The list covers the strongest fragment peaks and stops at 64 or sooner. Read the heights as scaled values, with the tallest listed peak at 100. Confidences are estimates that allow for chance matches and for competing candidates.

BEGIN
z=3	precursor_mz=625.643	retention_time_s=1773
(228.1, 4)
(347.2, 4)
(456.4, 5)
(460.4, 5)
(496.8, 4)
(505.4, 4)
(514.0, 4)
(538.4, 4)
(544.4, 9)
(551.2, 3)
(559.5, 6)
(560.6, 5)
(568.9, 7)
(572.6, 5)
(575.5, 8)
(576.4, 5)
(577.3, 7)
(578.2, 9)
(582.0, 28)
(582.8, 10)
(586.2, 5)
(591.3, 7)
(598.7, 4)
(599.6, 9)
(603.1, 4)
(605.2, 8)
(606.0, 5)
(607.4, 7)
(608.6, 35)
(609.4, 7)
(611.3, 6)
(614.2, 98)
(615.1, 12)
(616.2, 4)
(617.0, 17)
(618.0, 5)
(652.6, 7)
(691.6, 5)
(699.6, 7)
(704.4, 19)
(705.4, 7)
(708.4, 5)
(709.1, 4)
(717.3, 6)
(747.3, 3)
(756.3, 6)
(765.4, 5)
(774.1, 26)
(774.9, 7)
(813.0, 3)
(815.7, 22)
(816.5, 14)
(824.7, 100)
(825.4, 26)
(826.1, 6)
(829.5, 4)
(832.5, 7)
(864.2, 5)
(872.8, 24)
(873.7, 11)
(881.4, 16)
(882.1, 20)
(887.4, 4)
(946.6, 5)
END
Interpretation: INTNEKNDNQEDIISK
Estimated probability: 99%
Alternatives: -
Elemental formula: C76H127N23O32; Theoretical neutral mass: 1873.9017 Da; Explained intensity: 28%; Bond coverage: 10 of 15; Precursor neutral mass: 1873.907 Da; Stretches of unproven order: N4-E5, K6-D8, I14-K16
Fragment matches:
228.1  b2
347.2  y3
460.4  y4
575.5  y5
652.6  y11^2+
704.4  y6
705.4  y6 isotope
774.1  y13^2+
824.7  y14^2+
832.5  y7
881.4  y15^2+
946.6  y8

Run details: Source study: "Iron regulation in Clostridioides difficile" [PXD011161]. In terms of species, the sample is from Clostridioides difficile 050-P50-2011. The study examines how Clostridioides difficile adapts to iron limitation and what role the ferric uptake regulator Fur plays, using transcriptomics, proteomics and metabolomics. Wild type and a fur mutant were grown in minimal medium with low (0.2 µM) or high (15 µM) iron and harvested in exponential phase. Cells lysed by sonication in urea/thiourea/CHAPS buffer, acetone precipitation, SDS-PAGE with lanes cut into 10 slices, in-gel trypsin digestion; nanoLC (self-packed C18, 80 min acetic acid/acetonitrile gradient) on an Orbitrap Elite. Sample details: material: cells (cytoplasmic proteome); genotype: wild type; treatment: low iron; dose: 0.2 µM iron; time: exponential growth phase; medium: Clostridium difficile minimal medium (CDMM). Proteolysis: trypsin. Instrument and fragmentation method: LTQ Orbitrap Elite, CID. Fragment masses are of low resolution, good to about 0.5 m/z.